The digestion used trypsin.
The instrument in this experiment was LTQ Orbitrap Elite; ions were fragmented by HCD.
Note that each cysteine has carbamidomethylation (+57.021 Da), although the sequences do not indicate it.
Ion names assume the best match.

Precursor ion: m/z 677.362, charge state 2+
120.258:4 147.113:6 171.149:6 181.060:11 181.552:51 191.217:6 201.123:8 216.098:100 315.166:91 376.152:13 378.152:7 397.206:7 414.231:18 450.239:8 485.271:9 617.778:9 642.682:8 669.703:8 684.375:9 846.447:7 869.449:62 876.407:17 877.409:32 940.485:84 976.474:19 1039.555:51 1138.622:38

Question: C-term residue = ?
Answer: Lysine, K.

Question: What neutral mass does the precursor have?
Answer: Neutral mass = 2 × (m/z − 1.00728) = 1352.709 Da.

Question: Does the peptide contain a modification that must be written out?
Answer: No.

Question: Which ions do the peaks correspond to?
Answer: 147.113: y1+, 684.375: y5+, 869.449: y7+, 940.485: y8+, 1039.555: y9+, 1138.622: y10+, 216.098: b2+, 315.166: b3+, 414.231: b4+, 485.271: b5+, 397.206: b4-NH3+

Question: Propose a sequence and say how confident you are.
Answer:
1. SQVVAGQNYFIK, probability 0.99

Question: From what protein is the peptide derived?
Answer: Cystatin domain containing 4 (Cstdc4, B2RV77), residues 45 to 56 (shared; other genes: 1).

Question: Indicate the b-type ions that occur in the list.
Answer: b2, b3, b4 and b5.

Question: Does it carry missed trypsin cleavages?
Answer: The peptide contains none.